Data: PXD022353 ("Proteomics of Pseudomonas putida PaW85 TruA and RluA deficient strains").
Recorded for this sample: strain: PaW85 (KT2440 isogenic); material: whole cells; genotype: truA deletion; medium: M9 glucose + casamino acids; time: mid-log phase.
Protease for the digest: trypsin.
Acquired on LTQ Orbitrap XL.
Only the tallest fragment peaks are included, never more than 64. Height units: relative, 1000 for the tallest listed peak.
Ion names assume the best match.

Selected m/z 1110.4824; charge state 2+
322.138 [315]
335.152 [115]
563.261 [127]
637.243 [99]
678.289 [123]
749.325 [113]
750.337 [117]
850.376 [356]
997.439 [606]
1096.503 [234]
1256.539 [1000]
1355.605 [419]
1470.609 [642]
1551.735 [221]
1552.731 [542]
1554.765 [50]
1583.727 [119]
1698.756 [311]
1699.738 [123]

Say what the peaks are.
322.138 -> b3; 335.152 -> y2; 563.261 -> y4; 637.243 -> b6; 678.289 -> y5; 749.325 -> y6; 750.337 -> b7; 850.376 -> y7; 997.439 -> y8; 1096.503 -> y9; 1256.539 -> y10; 1355.605 -> y11; 1470.609 -> y12; 1583.727 -> y13; 1698.756 -> y14

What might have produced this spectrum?
SAYAEDLDVC[+57.0215]VFTADVEC[+57.0215]R
Estimated confidence: secure, 99%
Lower-ranked matches: none close